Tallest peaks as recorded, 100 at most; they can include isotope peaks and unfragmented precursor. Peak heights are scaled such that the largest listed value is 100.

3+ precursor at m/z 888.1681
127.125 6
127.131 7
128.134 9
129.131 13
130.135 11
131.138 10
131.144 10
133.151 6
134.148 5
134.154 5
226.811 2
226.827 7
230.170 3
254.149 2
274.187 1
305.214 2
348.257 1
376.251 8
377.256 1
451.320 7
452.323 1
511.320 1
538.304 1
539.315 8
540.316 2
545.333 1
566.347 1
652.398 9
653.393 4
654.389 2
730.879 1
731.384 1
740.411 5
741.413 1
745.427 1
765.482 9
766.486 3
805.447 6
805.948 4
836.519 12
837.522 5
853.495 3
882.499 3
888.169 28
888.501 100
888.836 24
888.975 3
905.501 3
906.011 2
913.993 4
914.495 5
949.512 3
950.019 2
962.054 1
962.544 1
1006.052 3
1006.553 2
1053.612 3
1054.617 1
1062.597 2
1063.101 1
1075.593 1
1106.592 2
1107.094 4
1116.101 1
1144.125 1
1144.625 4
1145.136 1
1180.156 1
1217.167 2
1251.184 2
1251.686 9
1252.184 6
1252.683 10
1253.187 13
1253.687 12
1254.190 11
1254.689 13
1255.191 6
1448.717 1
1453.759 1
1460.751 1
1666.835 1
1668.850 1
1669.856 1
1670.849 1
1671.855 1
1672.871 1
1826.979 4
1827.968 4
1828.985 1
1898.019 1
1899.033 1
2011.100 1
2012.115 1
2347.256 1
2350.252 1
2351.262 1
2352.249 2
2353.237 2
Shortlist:
- [+304.2071]-AYILAPVGLNVGDTVISSDK[+304.2071] with a sodium ion in place of a proton (+21.982 Da); the site is not settled 0.75
- [+304.2071]-AYIIAPVGLNVGDTVLSSDK[+304.2071] plus a sodium ion in place of a proton (+21.982 Da), site not determined 0.10
Mass alone cannot separate the I and L versions.
What each peak is, assuming the first:
451.320	y1
566.347	y2
740.411	y4
853.495	y5
1053.612	y7
1460.751	y11
730.879	y11++
1826.979	y15
913.993	y15++
1898.019	y16
949.512	y16++
2011.100	y17
1006.052	y17++
1062.597	y18++
1144.125	y19++
376.251	b1
539.315	b2
652.398	b3
765.482	b4
836.519	b5
348.257	a1
511.320	a2
882.499	parent-NH3+++
888.169	parent+++
254.149	PVG internal
305.214	cleaved tag
127.125	reporter
127.131	reporter
128.134	reporter
129.131	reporter
130.135	reporter
131.138	reporter
131.144	reporter
133.151	reporter
134.148	reporter
134.154	reporter
377.256	b1 M+1
452.323	y1 M+1
540.316	b2 M+1
731.384	y11++ M+1
741.413	y4 M+1
766.486	b4 M+1
837.522	b5 M+1
914.495	y15++ M+1
950.019	y16++ M+1
1006.553	y17++ M+1
1054.617	y7 M+1
1063.101	y18++ M+1
1827.968	y15 M+1
1828.985	y15 M+2
1899.033	y16 M+1
2012.115	y17 M+1

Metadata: Protease used: trypsin. MS/MS acquired on Orbitrap Fusion Lumos.